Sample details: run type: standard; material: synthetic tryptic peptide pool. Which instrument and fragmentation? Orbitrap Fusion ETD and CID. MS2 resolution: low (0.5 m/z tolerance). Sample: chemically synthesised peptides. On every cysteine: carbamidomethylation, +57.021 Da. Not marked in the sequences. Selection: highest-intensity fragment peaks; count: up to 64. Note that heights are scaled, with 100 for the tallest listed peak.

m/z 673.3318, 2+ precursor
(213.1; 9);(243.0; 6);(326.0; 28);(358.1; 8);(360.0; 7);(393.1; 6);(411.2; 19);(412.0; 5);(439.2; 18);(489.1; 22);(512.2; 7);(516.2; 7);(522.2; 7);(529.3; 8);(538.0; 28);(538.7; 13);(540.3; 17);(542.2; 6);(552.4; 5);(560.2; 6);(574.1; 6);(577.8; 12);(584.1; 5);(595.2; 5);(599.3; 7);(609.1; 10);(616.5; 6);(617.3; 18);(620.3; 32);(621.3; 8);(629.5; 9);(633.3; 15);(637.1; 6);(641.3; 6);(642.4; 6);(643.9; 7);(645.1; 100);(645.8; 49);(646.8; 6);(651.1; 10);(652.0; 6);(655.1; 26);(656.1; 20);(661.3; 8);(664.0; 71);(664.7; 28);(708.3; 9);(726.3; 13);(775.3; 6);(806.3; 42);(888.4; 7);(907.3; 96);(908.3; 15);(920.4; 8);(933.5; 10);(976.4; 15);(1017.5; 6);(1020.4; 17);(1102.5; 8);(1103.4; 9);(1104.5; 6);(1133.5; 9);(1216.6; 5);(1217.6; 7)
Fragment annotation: 360.0 = y(3); 489.1 = y(4); 620.3 = y(5); 806.3 = y(6); 907.3 = y(7); 1020.4 = y(8); 1133.5 = y(9); 213.1 = b(2); 326.0 = b(3); 439.2 = b(4); 540.3 = b(5); 726.3 = b(6); 522.2 = b(5)-H2O; 708.3 = b(6)-H2O; 411.2 = a(4); 512.2 = a(5); 664.0 = p-H2O++; 621.3 = y(5) M+1; 908.3 = y(7) M+1
Best candidate: PDLITWMEQGR - 99%
Modified residues: none
Precursor mass error: -0.4 ppm
Explained intensity: 45%
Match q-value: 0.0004
Neutral mass: 1344.649 Da
Order taken from the database: P1-D2, Q9-R11